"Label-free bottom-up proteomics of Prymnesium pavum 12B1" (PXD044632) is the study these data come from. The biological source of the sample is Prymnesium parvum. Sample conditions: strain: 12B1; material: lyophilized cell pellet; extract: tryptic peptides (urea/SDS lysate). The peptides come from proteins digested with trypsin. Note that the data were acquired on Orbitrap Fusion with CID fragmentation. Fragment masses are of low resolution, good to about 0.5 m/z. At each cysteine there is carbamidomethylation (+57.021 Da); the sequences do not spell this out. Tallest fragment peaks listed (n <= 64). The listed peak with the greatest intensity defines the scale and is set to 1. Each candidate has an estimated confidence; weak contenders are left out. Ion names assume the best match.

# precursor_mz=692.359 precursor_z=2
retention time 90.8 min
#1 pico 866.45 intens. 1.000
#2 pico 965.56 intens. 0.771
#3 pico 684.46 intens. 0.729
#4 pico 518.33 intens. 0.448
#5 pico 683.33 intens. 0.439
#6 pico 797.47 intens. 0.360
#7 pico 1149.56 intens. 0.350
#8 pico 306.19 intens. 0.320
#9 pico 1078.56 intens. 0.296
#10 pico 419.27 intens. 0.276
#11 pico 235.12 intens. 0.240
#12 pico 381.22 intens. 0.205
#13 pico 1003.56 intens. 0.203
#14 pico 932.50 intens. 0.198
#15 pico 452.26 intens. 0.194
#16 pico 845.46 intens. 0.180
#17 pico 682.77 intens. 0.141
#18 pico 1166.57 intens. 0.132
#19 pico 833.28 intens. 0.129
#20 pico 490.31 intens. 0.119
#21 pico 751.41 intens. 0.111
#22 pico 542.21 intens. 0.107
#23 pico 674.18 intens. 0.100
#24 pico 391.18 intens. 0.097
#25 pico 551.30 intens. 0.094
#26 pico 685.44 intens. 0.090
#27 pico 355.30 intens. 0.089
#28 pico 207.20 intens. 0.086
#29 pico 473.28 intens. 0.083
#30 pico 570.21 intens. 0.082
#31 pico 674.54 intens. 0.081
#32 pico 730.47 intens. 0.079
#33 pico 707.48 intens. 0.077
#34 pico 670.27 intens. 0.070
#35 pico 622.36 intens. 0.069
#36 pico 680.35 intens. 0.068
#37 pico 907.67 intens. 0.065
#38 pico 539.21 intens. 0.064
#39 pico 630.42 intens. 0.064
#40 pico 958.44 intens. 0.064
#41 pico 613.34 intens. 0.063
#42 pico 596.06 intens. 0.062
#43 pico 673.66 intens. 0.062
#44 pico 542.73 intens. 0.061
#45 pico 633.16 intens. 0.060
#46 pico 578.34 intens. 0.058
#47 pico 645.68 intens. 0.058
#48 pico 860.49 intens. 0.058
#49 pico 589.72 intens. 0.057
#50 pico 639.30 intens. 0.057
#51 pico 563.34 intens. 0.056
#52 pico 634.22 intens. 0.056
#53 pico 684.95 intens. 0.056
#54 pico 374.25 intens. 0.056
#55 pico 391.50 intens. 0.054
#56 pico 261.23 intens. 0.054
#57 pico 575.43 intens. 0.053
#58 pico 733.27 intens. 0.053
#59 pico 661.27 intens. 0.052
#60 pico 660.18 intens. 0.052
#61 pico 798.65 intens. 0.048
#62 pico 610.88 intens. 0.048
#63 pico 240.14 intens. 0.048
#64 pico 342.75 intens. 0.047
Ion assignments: y3 at 381.22; y4 at 452.26; y5 at 551.30; y6 at 622.36; y7 at 751.41; y8 at 866.45; y9 at 965.56; y10 at 1078.56; y11 at 1149.56; y11++ at 575.43; y12++ at 610.88; b2 at 235.12; b3 at 306.19; b4 at 419.27; b5 at 518.33; b8 at 833.28; b9 at 932.50; b10 at 1003.56; b11 at 1166.57; a2 at 207.20; a4 at 391.18; a5 at 490.31; parent-H2O++ at 683.33
Ranking:
#1 YAALVDEAVAYAK - confident
Modifications: none
Formula: C64H98N14O20
Calculated mass: 1382.7082 Da
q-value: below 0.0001
Protein: Transaldolase (AB1Y20_023295, A0AB34JFS8)
Location: 92-104
Species: Prymnesium parvum
Residues the ladder does not order: A12-K13